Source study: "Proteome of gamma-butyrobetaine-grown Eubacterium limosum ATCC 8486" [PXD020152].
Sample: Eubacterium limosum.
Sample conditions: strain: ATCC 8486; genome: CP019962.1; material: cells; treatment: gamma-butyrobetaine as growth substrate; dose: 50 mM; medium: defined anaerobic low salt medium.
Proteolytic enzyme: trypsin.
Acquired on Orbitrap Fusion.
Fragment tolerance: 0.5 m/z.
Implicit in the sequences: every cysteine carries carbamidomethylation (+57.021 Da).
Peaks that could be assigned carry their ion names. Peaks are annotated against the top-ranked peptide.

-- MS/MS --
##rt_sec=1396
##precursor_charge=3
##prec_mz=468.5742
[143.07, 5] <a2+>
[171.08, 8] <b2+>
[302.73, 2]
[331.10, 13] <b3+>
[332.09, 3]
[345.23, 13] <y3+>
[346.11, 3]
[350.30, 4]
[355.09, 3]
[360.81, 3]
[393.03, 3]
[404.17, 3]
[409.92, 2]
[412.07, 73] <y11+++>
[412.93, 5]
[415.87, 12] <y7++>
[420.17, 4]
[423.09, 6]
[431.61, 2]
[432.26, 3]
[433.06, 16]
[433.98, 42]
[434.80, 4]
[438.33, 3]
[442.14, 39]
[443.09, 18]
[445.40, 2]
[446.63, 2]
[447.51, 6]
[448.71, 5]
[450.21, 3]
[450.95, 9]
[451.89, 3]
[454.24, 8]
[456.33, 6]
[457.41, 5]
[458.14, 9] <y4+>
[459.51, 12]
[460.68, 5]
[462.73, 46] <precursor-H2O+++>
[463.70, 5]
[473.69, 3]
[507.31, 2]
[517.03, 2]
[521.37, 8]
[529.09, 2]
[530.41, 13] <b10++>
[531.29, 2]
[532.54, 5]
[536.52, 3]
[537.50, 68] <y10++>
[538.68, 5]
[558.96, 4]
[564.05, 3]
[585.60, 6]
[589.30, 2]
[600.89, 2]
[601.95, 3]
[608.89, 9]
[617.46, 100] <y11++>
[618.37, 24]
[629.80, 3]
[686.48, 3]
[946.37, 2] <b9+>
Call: GICGADRDTIVAR (99%)
Modifications: only the fixed ones | Elemental formula: C56H98N20O20S | Calculated mass: 1402.6987 Da | Precursor error: +1.5 ppm | Backbone bonds with an ion: 5 of 12 | Precursor neutral mass: 1402.701 Da